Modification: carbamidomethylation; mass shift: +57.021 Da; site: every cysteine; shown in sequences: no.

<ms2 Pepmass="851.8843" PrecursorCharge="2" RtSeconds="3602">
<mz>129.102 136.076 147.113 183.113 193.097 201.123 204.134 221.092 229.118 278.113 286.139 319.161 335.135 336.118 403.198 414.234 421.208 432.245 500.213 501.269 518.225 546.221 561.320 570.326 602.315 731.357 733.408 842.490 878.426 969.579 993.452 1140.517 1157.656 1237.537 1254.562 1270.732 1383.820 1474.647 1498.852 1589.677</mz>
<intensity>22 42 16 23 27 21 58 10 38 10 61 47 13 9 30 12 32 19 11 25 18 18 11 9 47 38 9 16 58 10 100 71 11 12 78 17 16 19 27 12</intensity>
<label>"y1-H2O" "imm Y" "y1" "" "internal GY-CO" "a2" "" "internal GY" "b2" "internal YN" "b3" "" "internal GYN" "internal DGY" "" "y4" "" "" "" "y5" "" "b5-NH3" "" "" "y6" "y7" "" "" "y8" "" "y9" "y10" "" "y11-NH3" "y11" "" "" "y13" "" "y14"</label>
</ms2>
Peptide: LDGYNFDFETSN[Ammonia-loss]GIK
Certainty: 0.70
Could also be: -

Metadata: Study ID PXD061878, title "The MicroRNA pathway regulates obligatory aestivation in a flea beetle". The sample material stems from Psylliodes chrysocephalus. Enzyme: trypsin. Mass spectrometer Q Exactive, fragmentation HCD.